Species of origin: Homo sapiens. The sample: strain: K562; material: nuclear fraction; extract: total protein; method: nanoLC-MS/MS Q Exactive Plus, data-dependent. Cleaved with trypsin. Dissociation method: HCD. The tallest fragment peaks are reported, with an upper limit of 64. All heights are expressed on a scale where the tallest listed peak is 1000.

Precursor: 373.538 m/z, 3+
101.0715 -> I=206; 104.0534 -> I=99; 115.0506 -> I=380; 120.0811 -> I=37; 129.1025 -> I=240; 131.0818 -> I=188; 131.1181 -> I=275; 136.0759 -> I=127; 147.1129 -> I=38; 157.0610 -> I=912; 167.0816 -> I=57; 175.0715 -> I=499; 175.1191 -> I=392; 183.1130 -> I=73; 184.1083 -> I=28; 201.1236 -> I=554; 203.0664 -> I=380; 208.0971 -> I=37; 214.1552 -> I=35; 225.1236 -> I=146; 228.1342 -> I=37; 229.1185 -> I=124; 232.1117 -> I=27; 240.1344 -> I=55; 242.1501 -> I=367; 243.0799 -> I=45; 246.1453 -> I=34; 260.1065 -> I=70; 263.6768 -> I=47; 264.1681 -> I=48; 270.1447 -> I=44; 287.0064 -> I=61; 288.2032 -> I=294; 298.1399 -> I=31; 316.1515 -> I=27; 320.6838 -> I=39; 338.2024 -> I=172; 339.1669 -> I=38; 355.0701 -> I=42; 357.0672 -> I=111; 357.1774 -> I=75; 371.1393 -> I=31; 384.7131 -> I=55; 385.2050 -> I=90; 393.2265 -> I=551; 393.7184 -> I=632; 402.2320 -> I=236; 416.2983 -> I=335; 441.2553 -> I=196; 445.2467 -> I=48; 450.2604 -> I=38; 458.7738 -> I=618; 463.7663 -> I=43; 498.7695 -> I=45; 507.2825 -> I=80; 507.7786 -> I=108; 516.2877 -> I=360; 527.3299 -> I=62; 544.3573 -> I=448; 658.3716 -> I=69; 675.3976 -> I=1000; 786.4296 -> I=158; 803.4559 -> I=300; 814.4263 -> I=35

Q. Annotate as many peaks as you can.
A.
y1	175.1191
y2	288.2032
y3	416.2983
y4	544.3573
y5	675.3976
y5++	338.2024
y6	803.4559
y6++	402.2320
y7++	458.7738
y8++	516.2877
b2	203.0664
b3	316.1515
y4-NH3	527.3299
y4-NH3++	264.1681
y5-NH3	658.3716
y6-NH3	786.4296
y6-NH3++	393.7184
y7-NH3++	450.2604
y8-H2O++	507.2825
y8-NH3++	507.7786
b3-H2O	298.1399
a2	175.0715
int DL-CO	201.1236
int LQ-CO	214.1552
int DL	229.1185
int QM-CO	232.1117
int LQ	242.1501
int QM	260.1065
int DLQ	357.1774
imm Q	101.0715
imm M	104.0534

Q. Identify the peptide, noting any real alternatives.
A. SDLQMQKIR - secure

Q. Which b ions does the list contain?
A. b2 and b3.

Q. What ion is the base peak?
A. That peak, m/z 675.3976, is y5: the last 5 residues (MQKIR), charge 1+.